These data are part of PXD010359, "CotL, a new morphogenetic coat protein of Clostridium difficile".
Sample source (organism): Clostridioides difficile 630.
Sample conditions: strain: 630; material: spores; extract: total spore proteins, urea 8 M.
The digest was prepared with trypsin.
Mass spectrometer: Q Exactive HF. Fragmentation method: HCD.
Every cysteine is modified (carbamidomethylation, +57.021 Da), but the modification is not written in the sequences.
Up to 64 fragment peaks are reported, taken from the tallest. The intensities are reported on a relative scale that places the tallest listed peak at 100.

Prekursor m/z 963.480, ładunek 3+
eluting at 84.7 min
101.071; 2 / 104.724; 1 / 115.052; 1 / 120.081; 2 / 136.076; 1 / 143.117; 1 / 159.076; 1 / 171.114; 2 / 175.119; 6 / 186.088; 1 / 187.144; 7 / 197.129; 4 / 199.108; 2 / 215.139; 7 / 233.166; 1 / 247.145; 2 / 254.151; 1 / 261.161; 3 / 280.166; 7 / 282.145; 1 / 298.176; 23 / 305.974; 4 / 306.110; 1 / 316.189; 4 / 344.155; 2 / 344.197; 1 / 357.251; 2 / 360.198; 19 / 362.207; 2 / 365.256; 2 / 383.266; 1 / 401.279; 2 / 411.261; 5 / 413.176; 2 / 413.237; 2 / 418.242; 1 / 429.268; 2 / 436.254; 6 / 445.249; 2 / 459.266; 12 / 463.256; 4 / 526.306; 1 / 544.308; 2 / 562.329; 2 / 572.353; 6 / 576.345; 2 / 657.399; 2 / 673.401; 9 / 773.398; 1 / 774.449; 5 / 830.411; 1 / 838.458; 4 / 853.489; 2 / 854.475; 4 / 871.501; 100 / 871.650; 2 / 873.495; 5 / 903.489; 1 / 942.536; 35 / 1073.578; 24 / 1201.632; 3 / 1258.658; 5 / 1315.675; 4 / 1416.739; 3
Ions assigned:
y1 +R	175.119
y3 +GQ	360.198
y4 +V	459.266
y5 +L	572.353
y6 +T	673.401
y7 +T	774.449
y8 +P	871.501
y8²⁺	436.254
y9 +A	942.536
y10 +M	1073.578
y11 +Q	1201.632
y12 +G	1258.658
y13 +G	1315.675
y14 +T	1416.739
b2 +IT	215.139
b3 +T	316.189
b4 +I	429.268
b5 +F	576.345
b8 +VNN	903.489
y8-H2O	853.489
y8-NH3	854.475
y9-NH3²⁺	463.256
b2-H2O	197.129
b3-H2O	298.176
b4-H2O	411.261
b6-H2O	657.399
a2	187.144
a4	401.279
internal GG	115.052
internal TG	159.076
internal PT-CO	171.114
internal GQ	186.088
internal PT	199.108
internal IF-CO	233.166
internal FV	247.145
internal IF	261.161
internal GM[Oxidation]T	306.110
internal TGGQ	344.155
internal TIF-H2O	344.197
internal TIF	362.207
internal PTTL	413.237
Imm-Q	101.071
Imm-F	120.081
Imm-Y	136.076
Assignment: ITTIFVNNTTYGM[Oxidation]TGGQMAPTTLVGQR (0.99)
Modified residues: oxidation on M13
Calculated monoisotopic mass: 2887.4208 Da
Cleavages seen: 18 of 26
From protein: Ferredoxin/flavodoxin oxidoreductase,beta subunit (CD630_01170, Q18CK7)
Protein positions: 115-141
Taxon: Clostridioides difficile
Order not fixed by the main ion series: I1-T2, V6-N8, T9-M13, G25-Q26